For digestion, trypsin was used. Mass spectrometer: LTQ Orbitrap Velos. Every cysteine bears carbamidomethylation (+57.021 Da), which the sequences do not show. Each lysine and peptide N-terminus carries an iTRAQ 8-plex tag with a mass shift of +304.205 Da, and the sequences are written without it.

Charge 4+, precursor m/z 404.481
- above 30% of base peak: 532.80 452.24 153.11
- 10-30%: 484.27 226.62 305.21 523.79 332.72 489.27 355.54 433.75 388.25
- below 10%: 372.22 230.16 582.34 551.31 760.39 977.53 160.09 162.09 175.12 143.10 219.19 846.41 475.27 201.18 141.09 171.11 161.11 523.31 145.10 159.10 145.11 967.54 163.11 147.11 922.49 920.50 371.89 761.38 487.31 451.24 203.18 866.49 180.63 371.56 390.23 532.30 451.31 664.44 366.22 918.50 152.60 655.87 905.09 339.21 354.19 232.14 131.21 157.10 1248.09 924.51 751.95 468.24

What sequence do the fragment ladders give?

Precursor: m/z 404.481; charge: 4+; neutral mass: 1613.895 Da.

y ions: C-terminus first, starting mass water plus a proton (19.018):
y1 175.12: +156.10 = R
y2 232.14: +57.02 = G
y3 664.44: +432.30 = K(+304.21)
y5 866.49: +202.05 = a gap, perhaps D + S
y6 967.54: +101.05 = T
The whole peptide (MH+) lies 647.36 above the last y ion, matching a gap (residues unknown)

Take a proton (1.007) as the start and read the b series from the N-terminus:
b1 452.24: +451.23 = M(+15.99) with the terminal +304.21
b2 551.31: +99.07 = V

From b 551.31, y 967.54 and the neutral mass: 97.06 = P

Putting the steps together: M[Oxidation]VPT{202.05}KGR. This is not a full sequence.

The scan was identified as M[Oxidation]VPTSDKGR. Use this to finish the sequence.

202.05 = SD (calculated 202.059)
Total: 1613.902 Da calculated, 1613.895 Da from the precursor.

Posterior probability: 0.99
Peak assignments: 175.12 y1+, 232.14 y2+, 305.21 cleaved tag, 332.72 y3++, 355.54 y7+++, 390.23 y4++, 433.75 y5++, 452.24 b1+, 475.27 y6-H2O++, 484.27 y6++, 487.31 b2-CH4SO+, 523.31 a2+, 523.79 y7-H2O++, 532.80 y7++, 551.31 b2+, 582.34 y8++, 664.44 y3+, 866.49 y5+, 967.54 y6+